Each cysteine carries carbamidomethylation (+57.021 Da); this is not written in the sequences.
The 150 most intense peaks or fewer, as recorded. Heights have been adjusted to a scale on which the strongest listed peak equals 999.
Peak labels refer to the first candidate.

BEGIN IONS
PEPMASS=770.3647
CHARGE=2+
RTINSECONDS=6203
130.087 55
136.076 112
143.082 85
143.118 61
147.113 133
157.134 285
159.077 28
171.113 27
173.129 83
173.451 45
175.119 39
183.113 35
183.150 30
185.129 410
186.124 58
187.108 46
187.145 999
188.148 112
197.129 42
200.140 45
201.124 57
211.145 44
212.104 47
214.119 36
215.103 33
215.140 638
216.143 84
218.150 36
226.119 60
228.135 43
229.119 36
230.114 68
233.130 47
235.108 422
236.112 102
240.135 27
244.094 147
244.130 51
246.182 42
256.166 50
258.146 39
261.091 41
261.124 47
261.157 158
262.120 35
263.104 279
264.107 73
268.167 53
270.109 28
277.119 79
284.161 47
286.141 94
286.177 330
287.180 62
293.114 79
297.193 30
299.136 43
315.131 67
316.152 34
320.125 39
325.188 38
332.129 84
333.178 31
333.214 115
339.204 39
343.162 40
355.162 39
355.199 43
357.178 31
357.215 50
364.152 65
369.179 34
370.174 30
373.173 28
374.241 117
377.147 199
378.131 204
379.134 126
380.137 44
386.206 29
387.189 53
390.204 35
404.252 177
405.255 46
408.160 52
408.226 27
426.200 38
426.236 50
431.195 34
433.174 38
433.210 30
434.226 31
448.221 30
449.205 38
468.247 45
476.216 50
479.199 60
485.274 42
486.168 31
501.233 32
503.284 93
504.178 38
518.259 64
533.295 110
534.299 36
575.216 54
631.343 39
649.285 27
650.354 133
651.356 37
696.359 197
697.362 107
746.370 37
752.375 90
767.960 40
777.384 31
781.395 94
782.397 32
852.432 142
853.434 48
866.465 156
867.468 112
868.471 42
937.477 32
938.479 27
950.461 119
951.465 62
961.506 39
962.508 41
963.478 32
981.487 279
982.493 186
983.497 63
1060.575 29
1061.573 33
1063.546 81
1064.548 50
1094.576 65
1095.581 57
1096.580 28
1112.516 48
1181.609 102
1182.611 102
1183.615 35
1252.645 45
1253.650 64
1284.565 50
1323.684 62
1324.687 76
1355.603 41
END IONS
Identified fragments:
y1 +K 147.113
y2 +N 261.157
y3 +L 374.241
y4 +E 503.284
y5 +F 650.354
y6 +M 781.395
y7 +A 852.432
y9 +ME 1112.516
y11 +GD 1284.565
y12 +A 1355.603
b2 +IA 185.129
b3 +A 256.166
y1-NH3 130.087
y2-NH3 244.130
y3-NH3 357.215
y4-H2O 485.274
a2 157.134
internal AGD 244.094
internal AAGD 315.131
internal MEA 332.129
internal ELN 357.178
internal FEL 390.204
internal MFE 408.160
internal EAMF 479.199
y5 isotope 651.356
y6 isotope 782.397
y7 isotope 853.434
Potential peptides:
1. IAAGDMEAMFELNK, probability 0.99
Elemental formula: C66H106N16O22S2
Precursor error: +2.6 ppm
Share of listed intensity explained: 21%
Species: Fusobacterium nucleatum
Measured neutral mass: 1538.715 Da
Likely also present: TLAASIDGIYEASVK (2+), giving b2 215.140, y2 246.182, b3 286.177, y3 333.214, y4 404.252, y5 533.295, y6 696.359, y8 866.465, y9 981.487, y10 1094.576, y11 1181.609, y12 1252.645, y13 1323.684

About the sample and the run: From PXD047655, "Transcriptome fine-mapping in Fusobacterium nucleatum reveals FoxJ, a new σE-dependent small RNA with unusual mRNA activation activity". This one is from Fusobacterium nucleatum subsp. nucleatum ATCC 23726. Recorded for this sample: strain: ATCC 23726; material: cells; genome: NZ_CP028109.1. Proteins were subjected to digestion with trypsin. Fragmentation was carried out by HCD, with Orbitrap Fusion as the instrument.